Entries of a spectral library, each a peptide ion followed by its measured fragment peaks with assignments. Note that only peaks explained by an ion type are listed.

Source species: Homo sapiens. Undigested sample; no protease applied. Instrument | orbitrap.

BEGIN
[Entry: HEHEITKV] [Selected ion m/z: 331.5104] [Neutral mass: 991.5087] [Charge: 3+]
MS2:
74.061 (I=28) <immonium T>
84.045 (I=17) <immonium E-H2O>
84.081 (I=62) <immonium K-NH3>
102.056 (I=51) <immonium E>
110.072 (I=74) <immonium H>
118.087 (I=27) <y1>
202.588 (I=29) <b3 2+>
246.181 (I=22) <y2>
249.099 (I=17) <b2-H2O>
267.110 (I=63) <b2>
323.650 (I=10) <b5 2+>
325.838 (I=6) <prec-NH3 3+>
347.230 (I=19) <y3>
365.167 (I=10) <b6-H2O 2+>
374.178 (I=7) <b6 2+>
376.174 (I=100) <a3>
386.158 (I=71) <b3-H2O>
404.169 (I=14) <b3>
533.213 (I=54) <b4>
646.297 (I=14) <b5>
END
Est. probability: 0.99

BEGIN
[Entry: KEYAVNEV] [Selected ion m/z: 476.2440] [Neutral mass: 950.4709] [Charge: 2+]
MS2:
72.082 (I=100) <immonium V>
84.045 (I=15) <immonium E-H2O>
84.081 (I=33) <immonium K-NH3>
87.056 (I=16) <immonium N>
101.108 (I=3) <a1>
102.056 (I=47) <immonium E>
118.087 (I=53) <y1>
136.076 (I=5) <immonium Y>
143.118 (I=2) <internal AV-CO>
171.113 (I=4) <internal AV>
214.120 (I=5) <internal VN>
216.099 (I=8) <internal NE-CO>
226.083 (I=11) <internal NE-H2O>
229.119 (I=36) <y2-H2O>
235.107 (I=5) <internal YA>
240.135 (I=12) <b2-H2O>
241.118 (I=2) <b2-NH3>
244.093 (I=27) <internal NE>
247.127 (I=2) <y2>
258.145 (I=13) <b2>
285.155 (I=3) <internal AVN>
334.175 (I=2) <internal YAV>
343.162 (I=6) <y3-H2O>
344.144 (I=5) <y3-NH3>
361.171 (I=3) <y3>
364.149 (I=5) <internal EYA>
403.197 (I=5) <b3-H2O>
421.207 (I=11) <b3>
463.218 (I=2) <internal EYAV>
464.248 (I=3) <a4>
474.240 (I=1) <b4-H2O>
492.246 (I=50) <b4>
563.319 (I=11) <a5>
573.302 (I=2) <b5-H2O>
591.315 (I=40) <b5>
688.332 (I=19) <b6-NH3>
705.358 (I=25) <b6>
816.383 (I=2) <b7-H2O>
817.369 (I=10) <b7-NH3>
834.400 (I=10) <b7>
END
Est. probability: 0.99